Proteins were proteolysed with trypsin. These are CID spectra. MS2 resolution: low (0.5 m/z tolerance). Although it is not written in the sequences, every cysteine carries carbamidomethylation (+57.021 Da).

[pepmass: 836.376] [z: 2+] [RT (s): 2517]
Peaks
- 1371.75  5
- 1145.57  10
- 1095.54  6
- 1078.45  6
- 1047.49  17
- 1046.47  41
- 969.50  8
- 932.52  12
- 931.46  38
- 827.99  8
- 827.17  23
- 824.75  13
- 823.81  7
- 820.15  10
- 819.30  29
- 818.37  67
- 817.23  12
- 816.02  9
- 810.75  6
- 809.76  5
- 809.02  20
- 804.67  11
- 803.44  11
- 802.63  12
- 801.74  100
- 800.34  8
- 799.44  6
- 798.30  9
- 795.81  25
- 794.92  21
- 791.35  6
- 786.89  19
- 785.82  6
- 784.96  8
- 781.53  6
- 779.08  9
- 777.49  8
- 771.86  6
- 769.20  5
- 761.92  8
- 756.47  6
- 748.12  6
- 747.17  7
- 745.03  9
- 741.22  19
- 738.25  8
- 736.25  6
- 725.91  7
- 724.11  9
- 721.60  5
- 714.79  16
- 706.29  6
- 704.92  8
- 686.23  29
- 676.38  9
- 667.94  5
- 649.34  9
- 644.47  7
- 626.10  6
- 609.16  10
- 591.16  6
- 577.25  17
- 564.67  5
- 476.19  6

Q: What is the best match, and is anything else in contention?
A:
1) NEGPEVDPSAVTDDAR | almost certain

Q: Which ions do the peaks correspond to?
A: y4 = 476.19; y5 = 577.25; y6 = 676.38; y9 = 931.46; y10 = 1046.47; y11 = 1145.57; y13 = 1371.75; y13²⁺ = 686.23; y14²⁺ = 714.79; b7 = 741.22; b11 = 1095.54; b6-NH3 = 609.16; b11-NH3 = 1078.45; y9+i = 932.52; y10+i = 1047.49

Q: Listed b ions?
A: b7 and b11.

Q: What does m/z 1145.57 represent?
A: m/z 1145.57 is assigned as y11, that is, the last 11 residues (VDPSAVTDDAR), charge 1+.

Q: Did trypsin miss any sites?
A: The peptide contains none.